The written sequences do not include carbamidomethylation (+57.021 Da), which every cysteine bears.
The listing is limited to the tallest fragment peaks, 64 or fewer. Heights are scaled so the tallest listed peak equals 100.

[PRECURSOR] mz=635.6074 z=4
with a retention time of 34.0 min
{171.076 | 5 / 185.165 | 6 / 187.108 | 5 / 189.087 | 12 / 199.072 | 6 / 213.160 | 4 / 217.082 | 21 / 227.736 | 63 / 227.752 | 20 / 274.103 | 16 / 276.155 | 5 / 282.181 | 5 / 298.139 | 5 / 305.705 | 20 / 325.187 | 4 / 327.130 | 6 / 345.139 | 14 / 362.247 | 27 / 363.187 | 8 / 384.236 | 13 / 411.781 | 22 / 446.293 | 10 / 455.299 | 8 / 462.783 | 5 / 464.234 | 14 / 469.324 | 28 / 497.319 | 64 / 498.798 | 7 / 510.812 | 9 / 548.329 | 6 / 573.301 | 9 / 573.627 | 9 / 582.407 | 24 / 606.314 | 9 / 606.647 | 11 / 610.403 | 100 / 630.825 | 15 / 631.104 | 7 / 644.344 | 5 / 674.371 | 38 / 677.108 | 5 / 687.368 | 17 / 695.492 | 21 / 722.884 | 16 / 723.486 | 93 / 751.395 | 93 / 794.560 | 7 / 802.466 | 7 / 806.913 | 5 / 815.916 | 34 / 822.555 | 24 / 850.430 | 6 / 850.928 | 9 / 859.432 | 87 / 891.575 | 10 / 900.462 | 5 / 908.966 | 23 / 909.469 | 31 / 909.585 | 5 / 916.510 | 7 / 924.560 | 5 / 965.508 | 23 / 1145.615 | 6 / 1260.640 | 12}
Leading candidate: RLNIIIVSEGAIDTQNKPITSEK (confidence 99%)
Modifications: none | Chemical formula: C110H191N31O37 | Precursor mass error: -0.5 ppm | Intensity explained: 88% | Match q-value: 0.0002 | Residues the ladder does not order: R1-N3, T14-Q15, P18-I19, E22-K23
Peaks accounted for: b5 = 610.40, b6 = 723.49, y14 2+ = 751.40, y16 2+ = 859.43, b4 = 497.32, y6 = 674.37, y15 2+ = 815.92, y17 2+ isotope = 909.47, a4 = 469.32, b6 2+ = 362.25, b7 = 822.56, a5 = 582.41, y18 2+ = 965.51, y17 2+ = 908.97, b7 2+ = 411.78, internal SE = 217.08, a6 = 695.49, b5 2+ = 305.71, y12 2+ = 687.37, y13 2+ = 722.88, internal SEG = 274.10, y11 2+ = 630.83, internal DTQ = 345.14, y4 = 464.23, b3 = 384.24, y11 = 1260.64, internal TS = 189.09, y17 3+ isotope = 606.65, b8-H2O 2+ = 446.29, b8-H2O = 891.58, y17 3+ = 606.31, y16-H2O 2+ isotope = 850.93, b9-H2O 2+ = 510.81, y3 = 363.19, b8 2+ = 455.30, a7 = 794.56, y8 = 916.51, precursor-H2O 4+ = 631.10, y7 = 802.47, internal SE-H2O = 199.07, internal IV-CO = 185.17, y10 = 1145.62, b10 2+ = 548.33, y16-H2O 2+ = 850.43, internal DTQ-H2O = 327.13, internal TS-H2O = 171.08, b8 = 909.59, internal VS = 187.11, y15-H2O 2+ = 806.91, y2 = 276.16, internal IV = 213.16

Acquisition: Proteins were digested with trypsin. The method of fragmentation was HCD.